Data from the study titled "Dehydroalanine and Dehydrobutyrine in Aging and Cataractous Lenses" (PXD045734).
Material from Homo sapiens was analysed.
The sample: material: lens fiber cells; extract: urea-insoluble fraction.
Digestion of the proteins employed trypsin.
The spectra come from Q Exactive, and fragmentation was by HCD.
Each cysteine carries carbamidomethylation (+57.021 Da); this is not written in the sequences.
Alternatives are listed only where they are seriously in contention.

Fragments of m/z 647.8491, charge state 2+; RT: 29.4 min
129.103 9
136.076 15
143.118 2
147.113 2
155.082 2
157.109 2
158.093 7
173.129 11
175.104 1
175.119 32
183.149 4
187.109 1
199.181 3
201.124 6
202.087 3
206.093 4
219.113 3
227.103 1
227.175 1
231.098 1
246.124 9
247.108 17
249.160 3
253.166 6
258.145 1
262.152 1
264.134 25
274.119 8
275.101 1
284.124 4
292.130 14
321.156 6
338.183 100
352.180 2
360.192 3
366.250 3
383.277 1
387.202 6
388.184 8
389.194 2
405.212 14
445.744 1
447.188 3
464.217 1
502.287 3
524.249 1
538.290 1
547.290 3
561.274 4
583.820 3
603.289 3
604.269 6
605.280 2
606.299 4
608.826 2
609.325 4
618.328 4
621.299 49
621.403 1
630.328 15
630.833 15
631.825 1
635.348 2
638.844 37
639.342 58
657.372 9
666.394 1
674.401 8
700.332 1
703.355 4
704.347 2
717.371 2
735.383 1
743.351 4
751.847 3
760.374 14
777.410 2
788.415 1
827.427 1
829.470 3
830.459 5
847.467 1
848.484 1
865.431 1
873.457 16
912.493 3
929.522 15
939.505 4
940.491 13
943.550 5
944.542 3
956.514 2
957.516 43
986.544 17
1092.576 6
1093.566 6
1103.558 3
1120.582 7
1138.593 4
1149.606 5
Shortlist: {"QYLLRPGEYR": "secure, 99%"}
Calculated mass: 1293.6830 Da
Cleavages seen: 8 of 9
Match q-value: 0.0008
Taxon: Homo sapiens
Neutral mass: 1293.684 Da
Assigned peaks: 136.08: Y immonium, 155.08: internal-PG, 157.11: y1-H2O, 158.09: y1-NH3, 175.12: y1, 199.18: internal-LL-CO, 227.18: internal-LL, 264.13: a2, 274.12: b2-H2O, 275.10: b2-NH3, 284.12: internal-PGE, 292.13: b2, 321.16: y2-NH3, 338.18: y2, 383.28: internal-LLR, 387.20: b3-H2O, 388.18: b3-NH3, 405.21: b3, 445.74: y7^2, 447.19: internal-PGEY, 502.29: y8^2, 524.25: y4, 583.82: y9^2, 603.29: y5-H2O, 604.27: y5-NH3, 621.30: y5, 638.84: p-H2O^2, 639.34: p-NH3^2, 657.37: b5-NH3, 674.40: b5, 760.37: y6-NH3, 777.41: y6, 873.46: y7-NH3, 929.52: a8, 939.51: b8-H2O, 940.49: b8-NH3, 957.52: b8, 986.54: y8-NH3, 1103.56: b9-NH3, 1120.58: b9, 1149.61: y9-NH3